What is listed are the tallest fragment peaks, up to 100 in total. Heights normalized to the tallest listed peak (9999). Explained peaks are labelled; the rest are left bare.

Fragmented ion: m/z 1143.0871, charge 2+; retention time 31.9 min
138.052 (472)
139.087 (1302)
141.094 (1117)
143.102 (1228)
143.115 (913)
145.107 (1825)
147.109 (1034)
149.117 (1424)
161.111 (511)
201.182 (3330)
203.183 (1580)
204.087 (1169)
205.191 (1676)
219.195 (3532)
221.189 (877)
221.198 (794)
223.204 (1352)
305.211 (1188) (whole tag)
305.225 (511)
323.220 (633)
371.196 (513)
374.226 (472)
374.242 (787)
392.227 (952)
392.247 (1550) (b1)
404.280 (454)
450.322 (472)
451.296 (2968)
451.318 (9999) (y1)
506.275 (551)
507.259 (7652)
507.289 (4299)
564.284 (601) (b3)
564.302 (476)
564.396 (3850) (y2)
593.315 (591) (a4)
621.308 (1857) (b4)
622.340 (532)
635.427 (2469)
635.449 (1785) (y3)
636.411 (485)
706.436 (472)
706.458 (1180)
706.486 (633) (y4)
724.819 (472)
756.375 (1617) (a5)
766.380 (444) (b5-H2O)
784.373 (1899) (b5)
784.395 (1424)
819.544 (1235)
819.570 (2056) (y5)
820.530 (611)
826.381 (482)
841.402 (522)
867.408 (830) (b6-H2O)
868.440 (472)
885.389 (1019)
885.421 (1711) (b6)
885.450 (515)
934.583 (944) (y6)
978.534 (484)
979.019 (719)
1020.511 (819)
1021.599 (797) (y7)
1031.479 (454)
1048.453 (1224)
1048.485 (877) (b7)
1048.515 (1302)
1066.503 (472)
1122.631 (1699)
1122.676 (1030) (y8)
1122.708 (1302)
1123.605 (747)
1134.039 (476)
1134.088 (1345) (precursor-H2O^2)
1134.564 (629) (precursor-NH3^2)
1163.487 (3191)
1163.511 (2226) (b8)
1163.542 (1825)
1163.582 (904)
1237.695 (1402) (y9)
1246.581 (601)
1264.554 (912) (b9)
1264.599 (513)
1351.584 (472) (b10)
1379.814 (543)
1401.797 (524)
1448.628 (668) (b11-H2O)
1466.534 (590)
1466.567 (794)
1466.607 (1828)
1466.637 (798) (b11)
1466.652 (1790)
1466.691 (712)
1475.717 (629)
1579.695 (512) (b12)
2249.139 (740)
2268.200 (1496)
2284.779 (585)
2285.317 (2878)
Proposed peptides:
#1 [iTRAQ8plex]-SDGGYTYDTSDLAAIK[iTRAQ8plex] - 99%
Modifications: an iTRAQ 8-plex tag on the N-terminus and an iTRAQ 8-plex tag on K16 | Formula: C86[13C]14H157N23[15N]2O35 | Share of listed intensity explained: 33% | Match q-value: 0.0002 | From protein: Arginine--tRNA ligase, cytoplasmic (WWC1, A0ABI7YVE8) | Neutral mass: 2284.160 Da

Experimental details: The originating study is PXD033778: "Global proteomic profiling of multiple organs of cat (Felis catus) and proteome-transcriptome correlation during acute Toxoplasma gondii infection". The sample material stems from Felis catus. Sample conditions: time: 7 days post-infection. Proteolytic enzyme: trypsin. Instrument | TripleTOF 5600.